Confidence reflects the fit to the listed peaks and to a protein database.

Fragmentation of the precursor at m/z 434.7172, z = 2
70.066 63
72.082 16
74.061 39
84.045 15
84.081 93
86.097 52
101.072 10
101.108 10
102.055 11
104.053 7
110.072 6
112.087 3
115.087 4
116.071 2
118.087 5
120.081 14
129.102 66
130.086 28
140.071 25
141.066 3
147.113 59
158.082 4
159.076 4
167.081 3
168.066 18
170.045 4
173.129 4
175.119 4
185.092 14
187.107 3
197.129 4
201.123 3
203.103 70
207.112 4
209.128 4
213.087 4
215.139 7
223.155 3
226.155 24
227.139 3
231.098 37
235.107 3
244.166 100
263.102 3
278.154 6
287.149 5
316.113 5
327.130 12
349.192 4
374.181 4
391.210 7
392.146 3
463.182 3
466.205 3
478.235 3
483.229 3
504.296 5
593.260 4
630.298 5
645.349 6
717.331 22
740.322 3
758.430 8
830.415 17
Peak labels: y1 at 147.113 | y2 at 278.154 | y3 at 349.192 | y4 at 478.235 | y5 at 593.260 | y6 at 740.322 | y1-18 at 129.102 | y1-17 at 130.086 | a1 at 101.108 | Imm-E-18 at 84.045 | Imm-K-17 at 84.081 | Imm-E at 102.055 | Imm-M at 104.053 | Imm-F at 120.081
Best candidate: KFDEAMK
Assignment confidence: fairly confident, 90%
Modifications: none
Formula: C38H61N9O12S
Calculated monoisotopic mass: 867.4160 Da
Error: +4.4 ppm
Protein: ATP-dependent 6-phosphofructokinase (PFKM, A0ABI8AH60)
Location: 443-449
Taxon: Felis catus
Order not fixed by the main ion series: none

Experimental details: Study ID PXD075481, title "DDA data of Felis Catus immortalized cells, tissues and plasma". The material is from Felis catus. Experimental condition: material: brain tissue; health: healthy. The protein sample was treated with trypsin for digestion. Instrument: Q Exactive HF; fragmentation: HCD.